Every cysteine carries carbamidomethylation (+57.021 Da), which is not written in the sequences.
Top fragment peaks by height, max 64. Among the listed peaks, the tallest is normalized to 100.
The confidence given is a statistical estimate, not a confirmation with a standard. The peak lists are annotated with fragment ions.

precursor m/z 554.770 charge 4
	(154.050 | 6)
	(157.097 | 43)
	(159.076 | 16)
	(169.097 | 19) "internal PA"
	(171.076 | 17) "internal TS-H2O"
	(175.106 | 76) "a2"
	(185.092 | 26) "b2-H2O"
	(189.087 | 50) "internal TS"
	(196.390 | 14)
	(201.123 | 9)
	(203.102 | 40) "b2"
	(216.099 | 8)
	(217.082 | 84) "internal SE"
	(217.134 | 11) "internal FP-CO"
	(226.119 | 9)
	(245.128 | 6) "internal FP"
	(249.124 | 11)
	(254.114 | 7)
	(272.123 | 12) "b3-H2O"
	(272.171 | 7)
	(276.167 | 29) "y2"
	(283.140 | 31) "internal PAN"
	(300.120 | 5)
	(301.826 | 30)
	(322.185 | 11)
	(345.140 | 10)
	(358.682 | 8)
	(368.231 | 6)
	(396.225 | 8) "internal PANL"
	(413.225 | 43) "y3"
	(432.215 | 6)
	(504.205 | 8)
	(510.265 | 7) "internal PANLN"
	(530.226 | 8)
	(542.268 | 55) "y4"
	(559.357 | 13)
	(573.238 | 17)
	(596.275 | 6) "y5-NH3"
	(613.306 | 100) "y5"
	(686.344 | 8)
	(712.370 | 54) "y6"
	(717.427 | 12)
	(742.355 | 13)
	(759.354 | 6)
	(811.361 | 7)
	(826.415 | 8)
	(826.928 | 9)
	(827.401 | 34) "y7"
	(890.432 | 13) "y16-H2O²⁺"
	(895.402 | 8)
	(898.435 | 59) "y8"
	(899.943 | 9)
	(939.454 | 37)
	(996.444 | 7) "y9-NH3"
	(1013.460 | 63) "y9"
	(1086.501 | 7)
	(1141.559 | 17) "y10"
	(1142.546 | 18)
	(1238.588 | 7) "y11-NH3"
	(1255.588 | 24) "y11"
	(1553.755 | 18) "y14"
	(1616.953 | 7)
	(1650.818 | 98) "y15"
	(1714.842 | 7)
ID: TTSEFPANLNKDADVAEHTR - secure, 99%
PTMs: none
Molecular formula: C93H146N28O35
Calculated monoisotopic mass: 2215.0505 Da
Backbone bonds with an ion: 13 of 19
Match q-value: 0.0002
Protein: Cupin type-2 domain-containing protein (SMACR_03348, A0A8S8ZK08)
Location: 57-76
Precursor neutral mass: 2215.051 Da
Residues the ladder does not order: S3-F5, A7-L9, T19-R20

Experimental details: organism=Sordaria macrospora. Conditions of this sample: strain: R19027 (wild type); genotype: wild type; genome: PRJNA391581; material: mycelium; time: 7 days; medium: BMM liquid medium; method: trypsin digestion, pH 8. Protease used: trypsin.